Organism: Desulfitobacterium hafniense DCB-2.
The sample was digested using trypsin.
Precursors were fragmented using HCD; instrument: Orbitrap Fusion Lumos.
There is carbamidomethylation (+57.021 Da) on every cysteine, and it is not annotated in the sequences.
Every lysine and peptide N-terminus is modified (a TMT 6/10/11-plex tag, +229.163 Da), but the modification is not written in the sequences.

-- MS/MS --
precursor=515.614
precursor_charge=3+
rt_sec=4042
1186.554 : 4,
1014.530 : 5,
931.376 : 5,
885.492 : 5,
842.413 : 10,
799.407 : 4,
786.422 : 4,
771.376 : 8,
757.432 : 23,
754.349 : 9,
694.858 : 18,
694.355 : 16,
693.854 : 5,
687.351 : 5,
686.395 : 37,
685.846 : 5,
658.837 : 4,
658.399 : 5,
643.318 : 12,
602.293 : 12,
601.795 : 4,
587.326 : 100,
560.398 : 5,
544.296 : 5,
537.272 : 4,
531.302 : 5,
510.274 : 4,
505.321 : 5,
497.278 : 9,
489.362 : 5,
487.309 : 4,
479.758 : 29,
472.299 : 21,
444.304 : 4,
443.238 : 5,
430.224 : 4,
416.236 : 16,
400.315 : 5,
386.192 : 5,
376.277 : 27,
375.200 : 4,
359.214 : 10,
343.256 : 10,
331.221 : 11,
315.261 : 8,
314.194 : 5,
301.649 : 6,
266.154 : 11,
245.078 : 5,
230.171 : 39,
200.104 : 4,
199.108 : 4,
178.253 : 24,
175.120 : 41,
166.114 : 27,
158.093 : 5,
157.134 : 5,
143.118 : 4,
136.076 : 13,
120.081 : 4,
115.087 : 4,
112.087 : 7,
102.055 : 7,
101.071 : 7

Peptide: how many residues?
Residues: 11.

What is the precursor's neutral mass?
That works out to 1543.820 Da: (m/z − 1.00728) × 3.

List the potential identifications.
IEDVAQEAERR, secure, 99%

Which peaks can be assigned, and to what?
imm(Q) 101.071
imm(E) 102.055
imm(R-NH3) 112.087
y1-NH3 158.093
y2^2+ 166.114
y1 175.120
internal AQ 200.104
intact tag 230.171
internal ED 245.078
y4^2+ 266.154
y2-NH3 314.194
a1 315.261
y2 331.221
b1 343.256
y6-NH3^2+ 386.192
y7^2+ 430.224
y3-NH3 443.238
a2 444.304
b2 472.299
y8^2+ 479.758
y4 531.302
y9^2+ 537.272
b3 587.326
y10^2+ 601.795
y5-NH3 643.318
a4 658.399
b4 686.395
b5 757.432
y6-NH3 771.376
y7-NH3 842.413
b6 885.492
b7 1014.530

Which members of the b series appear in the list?
b1, b2, b3, b4, b5, b6 and b7.

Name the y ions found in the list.
y1, y2, y4, y7, y8, y9 and y10.